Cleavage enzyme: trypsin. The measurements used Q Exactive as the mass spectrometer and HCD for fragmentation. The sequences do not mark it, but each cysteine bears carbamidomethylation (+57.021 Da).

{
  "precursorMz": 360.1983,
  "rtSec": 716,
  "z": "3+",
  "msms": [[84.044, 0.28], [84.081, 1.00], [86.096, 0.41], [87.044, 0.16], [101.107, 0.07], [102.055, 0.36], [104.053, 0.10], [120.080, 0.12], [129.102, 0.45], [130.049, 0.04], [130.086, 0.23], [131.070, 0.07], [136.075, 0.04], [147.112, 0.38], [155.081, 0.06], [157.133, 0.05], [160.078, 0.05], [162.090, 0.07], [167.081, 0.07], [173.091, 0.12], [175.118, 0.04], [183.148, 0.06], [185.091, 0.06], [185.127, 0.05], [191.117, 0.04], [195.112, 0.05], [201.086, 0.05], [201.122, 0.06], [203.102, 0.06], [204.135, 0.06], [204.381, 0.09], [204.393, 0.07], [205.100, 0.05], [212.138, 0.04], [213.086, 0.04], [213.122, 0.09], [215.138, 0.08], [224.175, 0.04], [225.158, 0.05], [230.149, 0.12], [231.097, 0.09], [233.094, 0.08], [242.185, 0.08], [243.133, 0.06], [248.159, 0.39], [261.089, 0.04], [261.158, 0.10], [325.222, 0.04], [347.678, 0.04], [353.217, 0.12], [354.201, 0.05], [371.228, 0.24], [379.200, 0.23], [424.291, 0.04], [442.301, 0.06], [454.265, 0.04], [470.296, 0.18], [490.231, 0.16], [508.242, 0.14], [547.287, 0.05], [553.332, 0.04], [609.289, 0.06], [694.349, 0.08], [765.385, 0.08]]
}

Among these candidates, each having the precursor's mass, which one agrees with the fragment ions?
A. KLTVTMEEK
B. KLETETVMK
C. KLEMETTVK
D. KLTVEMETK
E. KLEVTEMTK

Best fit: E
Matching the b and y ions to the spectrum gives 4 for A, 3 for B, 3 for C, 5 for D and 8 for E.

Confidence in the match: 0.99
Fragment assignments:
y1: 147.11
y2: 248.16
y3: 379.20
y4: 508.24
y5: 609.29
b2: 242.19
b3: 371.23
b4: 470.30
y1-H2O: 129.10
y1-NH3: 130.09
y2-H2O: 230.15
y4-H2O: 490.23
b2-H2O: 224.18
b2-NH3: 225.16
b3-H2O: 353.22
b5-H2O: 553.33
a1: 101.11
a4: 442.30
imm(E-H2O): 84.04
imm(K-NH3): 84.08
imm(L/I): 86.10
imm(E): 102.06
imm(M): 104.05